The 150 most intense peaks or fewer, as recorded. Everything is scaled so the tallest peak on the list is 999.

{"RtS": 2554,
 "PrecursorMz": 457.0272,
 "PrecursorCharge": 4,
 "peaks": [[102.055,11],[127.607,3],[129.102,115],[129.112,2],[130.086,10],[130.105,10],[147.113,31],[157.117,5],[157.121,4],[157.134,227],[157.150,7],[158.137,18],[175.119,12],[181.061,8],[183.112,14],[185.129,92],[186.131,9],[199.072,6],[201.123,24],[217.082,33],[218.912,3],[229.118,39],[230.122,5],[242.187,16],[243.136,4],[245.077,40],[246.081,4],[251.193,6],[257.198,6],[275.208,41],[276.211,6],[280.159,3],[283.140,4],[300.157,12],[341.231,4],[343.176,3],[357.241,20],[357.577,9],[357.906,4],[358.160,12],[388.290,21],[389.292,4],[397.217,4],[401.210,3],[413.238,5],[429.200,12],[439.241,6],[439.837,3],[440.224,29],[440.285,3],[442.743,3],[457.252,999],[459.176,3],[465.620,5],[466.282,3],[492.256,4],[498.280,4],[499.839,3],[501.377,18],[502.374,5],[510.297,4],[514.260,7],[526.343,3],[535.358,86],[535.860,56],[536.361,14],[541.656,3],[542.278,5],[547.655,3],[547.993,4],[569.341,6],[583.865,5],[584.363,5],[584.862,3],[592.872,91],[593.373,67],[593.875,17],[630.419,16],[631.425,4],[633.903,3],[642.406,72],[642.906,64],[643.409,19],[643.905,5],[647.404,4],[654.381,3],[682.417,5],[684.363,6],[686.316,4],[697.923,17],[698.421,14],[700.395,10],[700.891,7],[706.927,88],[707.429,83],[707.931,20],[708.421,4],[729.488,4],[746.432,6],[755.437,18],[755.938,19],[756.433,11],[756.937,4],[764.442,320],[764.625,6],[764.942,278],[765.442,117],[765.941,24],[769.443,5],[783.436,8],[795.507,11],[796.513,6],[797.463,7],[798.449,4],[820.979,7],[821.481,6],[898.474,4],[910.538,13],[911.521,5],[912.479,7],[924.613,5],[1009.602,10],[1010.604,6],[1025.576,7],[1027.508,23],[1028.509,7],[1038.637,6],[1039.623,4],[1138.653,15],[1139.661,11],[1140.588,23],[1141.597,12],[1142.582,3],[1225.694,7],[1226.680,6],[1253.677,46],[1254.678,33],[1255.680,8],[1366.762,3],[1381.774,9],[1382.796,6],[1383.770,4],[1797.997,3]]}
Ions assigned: {"147.113": "y1", "275.208": "y2", "388.290": "y3", "501.377": "y4", "251.193": "y4²⁺", "630.419": "y5", "729.488": "y6", "499.839": "y8²⁺", "535.358": "y9²⁺", "357.241": "y9³⁺", "592.872": "y10²⁺", "642.406": "y11²⁺", "706.927": "y12²⁺", "764.442": "y13²⁺", "820.979": "y14²⁺", "547.655": "y14³⁺", "185.129": "b2", "413.238": "b4", "542.278": "b5", "492.256": "b9²⁺", "129.102": "y1-H2O", "130.086": "y1-NH3", "257.198": "y2-H2O", "583.865": "y10-H2O²⁺", "697.923": "y12-H2O²⁺", "755.437": "y13-H2O²⁺", "157.134": "a2", "201.123": "internal ID-CO", "217.082": "internal DE-CO", "229.118": "internal ID", "242.187": "internal LK", "245.077": "internal DE", "300.157": "internal AID", "341.231": "internal ARI", "358.160": "internal IDE", "429.200": "internal AIDE", "102.055": "E immonium", "130.105": "y1-H2O iso1", "158.137": "a2 iso1", "186.131": "b2 iso1", "230.122": "internal ID iso1", "246.081": "internal DE iso1", "276.211": "y2 iso1", "357.577": "y9³⁺ iso1", "389.292": "y3 iso1", "535.860": "y9²⁺ iso1", "536.361": "y9²⁺ iso2", "547.993": "y14³⁺ iso1", "584.363": "y10-H2O²⁺ iso1", "584.862": "y10-H2O²⁺ iso2", "593.373": "y10²⁺ iso1", "593.875": "y10²⁺ iso2", "631.425": "y5 iso1", "642.906": "y11²⁺ iso1", "643.409": "y11²⁺ iso2", "643.905": "y11²⁺ iso3", "698.421": "y12-H2O²⁺ iso1", "707.429": "y12²⁺ iso1", "707.931": "y12²⁺ iso2", "755.938": "y13-H2O²⁺ iso1", "756.433": "y13-H2O²⁺ iso2", "756.937": "y13-H2O²⁺ iso3", "764.942": "y13²⁺ iso1", "765.442": "y13²⁺ iso2", "765.941": "y13²⁺ iso3", "821.481": "y14²⁺ iso1"}
Possible peptides:
1. LAIDEVDARIVELLKK (99%)
Chemical formula: C82H145N21O25
Mass error: +4.2 ppm
Bond coverage: 14 of 15
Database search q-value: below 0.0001
Species: Akkermansia muciniphila
Stretches of unproven order: L1-A2

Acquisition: organism=Akkermansia muciniphila ATCC BAA-835. Recorded for this sample: strain: MucT (ATCC BAA-835); material: cells; medium: basal medium; treatment: vehicle control; time: 12 h. Digestion was done with trypsin. Fragmentation was carried out by HCD, with Orbitrap Exploris 480 as the instrument.